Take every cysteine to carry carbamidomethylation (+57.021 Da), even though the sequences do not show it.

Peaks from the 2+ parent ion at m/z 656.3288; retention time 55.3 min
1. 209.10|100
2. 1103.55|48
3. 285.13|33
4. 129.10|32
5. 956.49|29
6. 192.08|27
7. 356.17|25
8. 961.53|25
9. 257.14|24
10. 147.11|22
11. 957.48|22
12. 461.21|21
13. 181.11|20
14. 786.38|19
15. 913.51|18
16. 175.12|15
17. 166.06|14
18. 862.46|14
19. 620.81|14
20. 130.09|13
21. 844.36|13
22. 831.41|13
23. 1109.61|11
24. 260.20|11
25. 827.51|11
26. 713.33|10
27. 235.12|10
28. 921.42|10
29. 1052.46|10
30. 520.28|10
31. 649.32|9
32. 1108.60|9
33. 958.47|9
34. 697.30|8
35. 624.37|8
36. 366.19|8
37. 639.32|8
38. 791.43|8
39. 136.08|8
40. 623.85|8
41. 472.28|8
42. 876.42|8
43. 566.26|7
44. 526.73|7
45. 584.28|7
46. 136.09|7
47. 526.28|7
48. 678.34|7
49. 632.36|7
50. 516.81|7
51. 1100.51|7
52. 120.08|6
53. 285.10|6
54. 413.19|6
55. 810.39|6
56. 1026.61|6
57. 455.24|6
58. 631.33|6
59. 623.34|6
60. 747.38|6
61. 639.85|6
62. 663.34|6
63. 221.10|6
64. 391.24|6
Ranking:
1. AHFGIHEEMLK (0.99)
Elemental formula: C59H90N16O16S | Precursor error: -0.8 ppm | Precursor neutral mass: 1310.643 Da | Order not fixed by the main ion series: none
Fragment matches:
147.11  y1 +K
260.20  y2 +L
391.24  y3 +M
520.28  y4 +E
649.32  y5 +E
786.38  y6 +H
956.49  y8 +GI
1103.55  y9 +F
620.81  y10²⁺ +H
209.10  b2 +AH
356.17  b3 +F
413.19  b4 +G
526.28  b5 +I
663.34  b6 +H
921.42  b8 +EE
461.21  b8²⁺
1052.46  b9 +M
526.73  b9²⁺
129.10  y1-H2O
130.09  y1-NH3
181.11  a2
257.14  int. HF-CO
285.13  int. HF
455.24  int. HFGI
120.08  immonium F

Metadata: The analysed material came from Homo sapiens. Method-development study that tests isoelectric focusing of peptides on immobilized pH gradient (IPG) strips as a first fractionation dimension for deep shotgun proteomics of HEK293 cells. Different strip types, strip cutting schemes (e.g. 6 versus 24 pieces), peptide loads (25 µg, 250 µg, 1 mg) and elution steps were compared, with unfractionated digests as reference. Recorded for this sample: run type: fraction series; strain: HEK293; material: cells; dose: 250 µg peptide; fraction: 05. Fragmentation technique: HCD.